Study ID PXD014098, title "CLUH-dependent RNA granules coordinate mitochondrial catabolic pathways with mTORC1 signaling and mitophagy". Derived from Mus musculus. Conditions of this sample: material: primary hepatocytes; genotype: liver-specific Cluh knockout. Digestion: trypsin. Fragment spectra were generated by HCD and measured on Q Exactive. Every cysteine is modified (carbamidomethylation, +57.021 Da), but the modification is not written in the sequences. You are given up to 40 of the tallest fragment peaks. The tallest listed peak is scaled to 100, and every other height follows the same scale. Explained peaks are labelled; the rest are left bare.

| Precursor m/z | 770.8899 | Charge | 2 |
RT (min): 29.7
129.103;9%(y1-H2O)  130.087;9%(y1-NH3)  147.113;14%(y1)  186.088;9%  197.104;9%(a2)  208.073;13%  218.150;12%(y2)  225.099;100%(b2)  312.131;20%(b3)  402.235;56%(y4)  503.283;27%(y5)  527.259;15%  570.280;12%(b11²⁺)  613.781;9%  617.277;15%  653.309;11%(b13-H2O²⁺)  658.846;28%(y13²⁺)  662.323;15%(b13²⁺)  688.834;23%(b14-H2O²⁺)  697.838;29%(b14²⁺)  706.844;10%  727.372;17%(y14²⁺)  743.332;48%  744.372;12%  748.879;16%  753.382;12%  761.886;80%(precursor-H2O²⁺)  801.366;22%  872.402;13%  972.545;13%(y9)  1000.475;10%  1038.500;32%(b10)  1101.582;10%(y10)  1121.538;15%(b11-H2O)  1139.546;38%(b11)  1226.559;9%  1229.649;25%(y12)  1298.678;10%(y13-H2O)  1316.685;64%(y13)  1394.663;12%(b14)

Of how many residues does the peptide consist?
Peptide length = 15 residues.

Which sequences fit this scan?
  SHSGAEARLETPSAK [99%]

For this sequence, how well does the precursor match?
Using the theoretical m/z of 770.8893, one obtains an error of +0.7 ppm.